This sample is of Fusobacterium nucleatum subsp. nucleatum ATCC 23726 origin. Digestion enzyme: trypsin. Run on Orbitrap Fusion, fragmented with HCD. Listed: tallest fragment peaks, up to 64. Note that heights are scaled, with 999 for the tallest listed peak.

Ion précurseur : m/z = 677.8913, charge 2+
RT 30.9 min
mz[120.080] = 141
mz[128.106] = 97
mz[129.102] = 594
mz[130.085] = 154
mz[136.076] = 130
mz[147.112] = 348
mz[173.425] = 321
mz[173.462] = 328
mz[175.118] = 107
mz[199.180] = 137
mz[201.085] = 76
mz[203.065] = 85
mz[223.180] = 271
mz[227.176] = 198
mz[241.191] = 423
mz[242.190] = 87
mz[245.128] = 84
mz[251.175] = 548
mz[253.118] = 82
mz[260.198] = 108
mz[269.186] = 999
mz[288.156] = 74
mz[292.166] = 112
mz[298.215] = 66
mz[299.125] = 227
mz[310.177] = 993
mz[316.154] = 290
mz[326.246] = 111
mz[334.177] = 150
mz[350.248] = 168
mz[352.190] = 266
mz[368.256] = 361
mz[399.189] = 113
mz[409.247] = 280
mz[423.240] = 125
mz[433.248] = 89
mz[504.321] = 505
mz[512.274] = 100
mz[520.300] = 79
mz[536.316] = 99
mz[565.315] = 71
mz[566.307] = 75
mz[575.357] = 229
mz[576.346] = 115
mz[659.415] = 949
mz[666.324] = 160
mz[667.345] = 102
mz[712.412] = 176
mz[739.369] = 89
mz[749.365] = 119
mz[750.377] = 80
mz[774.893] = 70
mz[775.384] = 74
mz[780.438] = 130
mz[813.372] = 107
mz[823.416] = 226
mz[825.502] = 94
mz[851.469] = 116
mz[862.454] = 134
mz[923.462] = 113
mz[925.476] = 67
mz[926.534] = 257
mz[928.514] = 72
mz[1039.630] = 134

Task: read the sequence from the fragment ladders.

The precursor at m/z 677.8913 with charge 2+ has a neutral mass of 1353.768 Da.

y ions, from the C-terminus, starting at water plus a proton (19.018):
y1 147.112: +128.094 = K
y2 260.198: +113.086 = L/I
y4 504.321: +244.123 = possibly F + P, or L/I + M (order not shown)
y5 575.357: +71.036 = A
y6 712.412: +137.055 = H
y7 825.502: +113.090 = L/I
y8 926.534: +101.032 = T
y9 1039.630: +113.096 = L/I
Intact peptide (MH+) less the final y ion: 315.15 = unidentified residues

The b ladder begins at 1.007 (a proton) and is read from the N-terminus:
b2 203.065: +202.058 = possibly A + M, or D + S (order not shown)
b3 316.154: +113.089 = L/I
b(n) 780.438: +464.284 = unidentified residues
b(n) 851.469: +71.031 = A

That gives [202.058 Da]LLTLHA[244.123 Da]LK; these steps do not settle the rest. Mass does not tell L from I, so L stands for either.

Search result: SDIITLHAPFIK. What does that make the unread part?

SD accounts for the 202.058 gap (calc. 202.059).
PF accounts for the 244.123 gap (calc. 244.121).
The whole peptide comes to 1353.766 Da, against 1353.768 measured.

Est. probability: 0.99
Fragment matches:
  120.080 immonium F
  129.102 y1-H2O
  130.085 y1-NH3
  147.112 y1
  203.065 b2
  260.198 y2
  288.156 a3
  316.154 b3
  423.240 int(TLHA)
  504.321 y4
  512.274 b5-H2O
  575.357 y5
  712.412 y6
  780.438 b7
  825.502 y7
  851.469 b8
  926.534 y8
  1039.630 y9